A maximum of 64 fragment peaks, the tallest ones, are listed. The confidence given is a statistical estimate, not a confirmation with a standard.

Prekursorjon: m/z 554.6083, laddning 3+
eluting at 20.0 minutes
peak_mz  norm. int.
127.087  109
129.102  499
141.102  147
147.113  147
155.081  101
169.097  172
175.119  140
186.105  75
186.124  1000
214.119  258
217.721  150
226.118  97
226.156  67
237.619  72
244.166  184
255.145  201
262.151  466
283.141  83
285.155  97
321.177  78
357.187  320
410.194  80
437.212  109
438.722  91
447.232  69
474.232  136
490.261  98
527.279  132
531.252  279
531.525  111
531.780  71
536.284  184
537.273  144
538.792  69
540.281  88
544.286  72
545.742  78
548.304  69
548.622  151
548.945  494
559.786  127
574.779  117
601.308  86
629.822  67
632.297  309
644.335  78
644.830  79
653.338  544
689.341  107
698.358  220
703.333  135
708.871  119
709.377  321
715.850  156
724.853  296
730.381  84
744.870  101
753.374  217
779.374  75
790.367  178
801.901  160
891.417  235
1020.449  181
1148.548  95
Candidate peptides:
* NVATQKETSATGPDSR, 99%
PTMs: none
Intensity explained: 41%
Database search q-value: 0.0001
Source protein: Selenocysteine insertion sequence-binding protein 2-like (Secisbp2l, Q6A098)
Taxon: Mus musculus
Observed mass: 1660.803 Da
Fragment assignments: y1 175.12, y2 262.15, y4 474.23, y4^2+ 237.62, y5 531.25, y6 632.30, y7 703.33, y8 790.37, y9 891.42, y10 1020.45, y11 1148.55, y11^2+ 574.78, y13^2+ 689.34, y14^2+ 724.85, b2 214.12, b3 285.16, y9-H2O^2+ 437.21, y14-H2O^2+ 715.85, a2 186.12, internal-GP-CO 127.09, internal-GP 155.08
Likely co-fragmented peptide: RAEPPGREAPGPAGSGR/3 at m/z 554.62, with b3 357.19, y5 447.23, y6 544.29, y7 601.31, y8 698.36

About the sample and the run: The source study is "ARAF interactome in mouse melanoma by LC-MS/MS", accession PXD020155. Material from Mus musculus was analysed. Proteolysis was carried out with trypsin. Spectra from Q Exactive HF-X, fragmentation method HCD.